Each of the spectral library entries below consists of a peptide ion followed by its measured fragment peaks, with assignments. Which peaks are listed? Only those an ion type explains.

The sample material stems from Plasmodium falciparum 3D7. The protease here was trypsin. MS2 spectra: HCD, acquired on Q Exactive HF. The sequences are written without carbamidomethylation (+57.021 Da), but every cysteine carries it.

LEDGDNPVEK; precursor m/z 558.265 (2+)
1002.437; 9 (y9)
984.427; 3 (y9-H2O)
873.393; 27 (y8)
856.369; 2 (y8-NH3)
855.381; 2 (y8-H2O)
701.345; 2 (y6)
586.320; 10 (y5)
472.275; 25 (y4)
440.214; 2 (internal NPVE)
402.123; 6 (internal DGDN)
375.222; 2 (y3)
358.162; 2 (b3)
326.170; 8 (internal PVE)
311.170; 3 (internal NPV)
288.080; 2 (internal DGD)
287.098; 2 (internal GDN)
276.155; 8 (y2)
258.143; 7 (y2-H2O)
243.133; 16 (b2)
225.122; 2 (b2-H2O)
215.139; 56 (a2)
197.128; 10 (internal PV)
169.133; 8 (internal PV-CO)
147.112; 7 (y1)
130.086; 5 (y1-NH3)
129.102; 9 (y1-H2O)
102.055; 13 (immonium E)
86.097; 100 (immonium L/I)
84.081; 7 (immonium K-NH3)
84.045; 5 (immonium E-H2O)
Match probability: 99%

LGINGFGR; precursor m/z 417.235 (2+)
720.378; 15 (y7)
703.352; 2 (y7-NH3)
663.357; 4 (y6)
550.273; 23 (y5)
533.246; 7 (y5-NH3)
436.230; 12 (y4)
419.205; 1 (y4-NH3)
379.208; 2 (y3)
362.183; 1 (y3-NH3)
319.140; 2 (internal NGF)
232.140; 3 (y2)
228.134; 2 (internal IN)
215.115; 3 (y2-NH3)
175.119; 5 (y1)
172.072; 2 (internal NG)
171.113; 7 (b2)
158.092; 2 (y1-NH3)
143.118; 9 (a2)
120.081; 4 (immonium F)
112.087; 2 (immonium R-NH3)
86.097; 100 (immonium L/I)
Match probability: 99%

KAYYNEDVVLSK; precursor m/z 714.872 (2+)
1300.625; 5 (y11)
1229.605; 8 (y10)
1082.521; 15 (b9)
1066.536; 11 (y9)
983.443; 16 (b8)
955.455; 5 (a8)
903.474; 7 (y8)
884.372; 15 (b7)
660.395; 5 (y6)
545.363; 7 (y5)
526.260; 5 (b4)
522.184; 5 (internal YNED)
458.187; 8 (internal NEDV)
446.296; 8 (y4)
363.206; 8 (b3)
347.230; 17 (y3)
234.145; 36 (y2)
216.134; 8 (y2-H2O)
200.139; 8 (b2)
183.113; 8 (b2-NH3)
147.113; 26 (y1)
136.076; 53 (immonium Y)
130.086; 16 (y1-NH3)
129.102; 100 (y1-H2O)
101.108; 6 (a1)
Match probability: 99%

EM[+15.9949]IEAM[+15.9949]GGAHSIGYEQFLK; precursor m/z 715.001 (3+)
1084.573; 31 (y9)
997.539; 18 (y8)
884.449; 40 (y7)
877.404; 12 (y16++)
845.416; 15 (y16-CH4SO++)
827.417; 10 (y6)
812.895; 13 (y15++)
777.365; 10 (y14++)
745.373; 11 (y14-CH4SO++)
703.857; 13 (y13++)
664.366; 18 (y5)
611.311; 11 (y10++)
535.322; 10 (y4)
501.204; 9 (b4-H2O)
407.264; 16 (y3)
372.153; 19 (b3-H2O)
338.182; 9 (internal HSI)
314.170; 11 (internal IEA)
277.085; 28 (b2)
268.165; 25 (y4++)
260.197; 25 (y2)
259.075; 100 (b2-H2O)
213.087; 33 (b2-CH4SO)
204.134; 9 (y3++)
Match probability: 99%

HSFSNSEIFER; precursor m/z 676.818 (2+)
1215.562; 26 (y10)
1197.550; 4 (y10-H2O)
1128.529; 23 (y9)
981.467; 12 (y8)
780.378; 4 (y6)
667.813; 9 (precursor-H2O++)
564.312; 4 (y4)
451.232; 4 (y3)
372.172; 4 (b3)
225.098; 28 (b2)
197.103; 7 (a2)
175.119; 29 (y1)
158.092; 5 (y1-NH3)
120.081; 16 (immonium F)
112.087; 4 (immonium R-NH3)
110.071; 100 (immonium H)
102.055; 6 (immonium E)
Match probability: 99%